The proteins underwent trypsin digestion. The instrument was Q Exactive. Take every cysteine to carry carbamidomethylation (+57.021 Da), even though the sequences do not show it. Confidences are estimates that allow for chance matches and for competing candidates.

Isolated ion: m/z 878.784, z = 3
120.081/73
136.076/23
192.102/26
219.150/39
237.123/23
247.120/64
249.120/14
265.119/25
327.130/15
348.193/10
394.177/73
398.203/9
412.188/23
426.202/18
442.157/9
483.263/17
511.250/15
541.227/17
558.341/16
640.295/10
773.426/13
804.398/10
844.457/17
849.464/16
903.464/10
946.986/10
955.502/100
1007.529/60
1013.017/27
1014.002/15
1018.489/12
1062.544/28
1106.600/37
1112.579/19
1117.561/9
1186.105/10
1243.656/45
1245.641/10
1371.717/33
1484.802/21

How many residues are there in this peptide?
It contains 23 residues.

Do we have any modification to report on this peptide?
Negative.

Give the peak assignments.
120.081  Imm-F
136.076  Imm-Y
237.123  a2
265.119  b2
327.130  int. PDN
348.193  int. TFV
394.177  b3-H2O
412.188  b3
426.202  int. PDNV
442.157  int. DPDN
483.263  a4
511.250  b4
558.341  y5
773.426  y7
804.398  b7-H2O
844.457  y8
849.464  y15²⁺
946.986  y17-NH3²⁺
955.502  y17²⁺
1007.529  y9
1013.017  y18²⁺
1062.544  y19²⁺
1106.600  y10
1243.656  y11
1371.717  y12
1484.802  y13

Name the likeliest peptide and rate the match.
YTFVVDPDNVIQHVYATNLNVGR
Probability correct: 0.99

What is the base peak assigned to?
Identity of m/z 955.502: y17²⁺ - the last 17 residues (PDNVIQHVYATNLNVGR), charge 2+.

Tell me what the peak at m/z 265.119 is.
The m/z 265.119 peak is b2, meaning the first 2 residues (YT), charge 1+.